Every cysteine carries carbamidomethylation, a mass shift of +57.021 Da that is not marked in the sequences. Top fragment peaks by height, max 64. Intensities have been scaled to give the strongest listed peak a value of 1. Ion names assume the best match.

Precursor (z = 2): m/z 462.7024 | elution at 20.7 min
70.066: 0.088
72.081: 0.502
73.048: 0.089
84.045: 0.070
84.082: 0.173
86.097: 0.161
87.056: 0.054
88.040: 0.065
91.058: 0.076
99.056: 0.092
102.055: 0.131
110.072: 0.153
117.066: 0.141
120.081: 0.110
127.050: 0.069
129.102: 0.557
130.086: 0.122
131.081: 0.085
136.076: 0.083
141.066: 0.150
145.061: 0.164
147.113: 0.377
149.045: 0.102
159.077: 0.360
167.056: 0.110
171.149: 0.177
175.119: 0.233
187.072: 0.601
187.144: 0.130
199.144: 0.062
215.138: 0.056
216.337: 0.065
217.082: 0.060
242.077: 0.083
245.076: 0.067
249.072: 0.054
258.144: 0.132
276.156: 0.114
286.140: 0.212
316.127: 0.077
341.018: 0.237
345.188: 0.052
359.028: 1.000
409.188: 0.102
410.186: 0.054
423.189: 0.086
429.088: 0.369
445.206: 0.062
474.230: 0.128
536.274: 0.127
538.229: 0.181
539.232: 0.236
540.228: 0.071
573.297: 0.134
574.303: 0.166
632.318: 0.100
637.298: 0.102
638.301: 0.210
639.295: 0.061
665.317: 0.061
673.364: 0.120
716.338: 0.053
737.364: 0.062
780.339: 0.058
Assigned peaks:
mz,ion
84.045,imm E-H2O
84.082,imm K-NH3
86.097,imm L/I
88.040,imm D
102.055,imm E
117.066,a2
127.050,b2-H2O
129.102,y1-H2O
130.086,y1-NH3
145.061,b2
147.113,y1
242.077,b3-H2O
258.144,y2-H2O
276.156,y2
423.189,y3
536.274,y4
665.317,y5
780.339,y6
Call: GSDELM[Oxidation]EK (99%)
Chemical formula: C36H61N9O17S
Intensity explained: 27%
Bonds covered: 6 of 7
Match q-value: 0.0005
Protein: Aminotransferase (Esi_0172_0022, D7FMY1)
Location: 273-280
Organism: Ectocarpus siliculosus
Measured neutral mass: 923.390 Da
Further peaks fit a co-eluting peptide: GEVVESM[Oxidation]R [z=2] - y1 175.119, b2 187.072, b3 286.140, y3 409.188, y4 538.229, y5 637.298

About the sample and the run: Sample from Ectocarpus siliculosus. Experimental condition: strain: Ec32; material: histones from isolated nuclei; extract: acid-extracted histones, SDS-PAGE gel band, protease digest. Proteolysis was carried out with trypsin. Instrument: Q Exactive HF-X, HCD.